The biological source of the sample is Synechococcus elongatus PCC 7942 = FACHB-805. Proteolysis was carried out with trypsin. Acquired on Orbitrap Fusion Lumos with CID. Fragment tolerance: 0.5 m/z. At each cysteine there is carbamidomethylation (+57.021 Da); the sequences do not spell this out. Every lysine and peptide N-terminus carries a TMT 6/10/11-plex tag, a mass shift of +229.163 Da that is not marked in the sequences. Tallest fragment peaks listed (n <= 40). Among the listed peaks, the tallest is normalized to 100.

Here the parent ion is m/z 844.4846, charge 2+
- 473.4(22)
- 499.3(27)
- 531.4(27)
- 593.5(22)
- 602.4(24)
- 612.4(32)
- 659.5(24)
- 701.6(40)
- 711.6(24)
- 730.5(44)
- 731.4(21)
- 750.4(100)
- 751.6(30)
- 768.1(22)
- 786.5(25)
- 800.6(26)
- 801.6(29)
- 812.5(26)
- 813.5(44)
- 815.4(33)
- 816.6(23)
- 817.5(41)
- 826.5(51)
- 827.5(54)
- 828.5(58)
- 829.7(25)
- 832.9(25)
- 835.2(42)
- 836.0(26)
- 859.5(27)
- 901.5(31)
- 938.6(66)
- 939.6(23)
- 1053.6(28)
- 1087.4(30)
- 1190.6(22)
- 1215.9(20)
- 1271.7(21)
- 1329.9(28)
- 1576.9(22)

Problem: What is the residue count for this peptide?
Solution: 12 residues.

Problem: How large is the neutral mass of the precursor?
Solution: Multiplying (m/z − 1.00728) by 2 gives a neutral mass of 1686.955 Da.

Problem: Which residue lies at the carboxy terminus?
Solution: R, that is, arginine.

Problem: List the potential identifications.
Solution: ELYDVQVLPQVR
Posterior probability: 98%
Close rivals: none

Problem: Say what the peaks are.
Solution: 499.3 y4 | 612.4 y5 | 711.6 y6 | 750.4 b4 | 751.6 b4 iso1 | 835.2 precursor-H2O^2 | 938.6 y8 | 939.6 y8 iso1 | 1053.6 y9 | 1329.9 y11

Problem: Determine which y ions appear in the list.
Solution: y4, y5, y6, y8, y9 and y11.

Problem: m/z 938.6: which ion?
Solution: Ion: y8. m/z: 938.6. Corresponds to the last 8 residues (VQVLPQVR), charge 1+.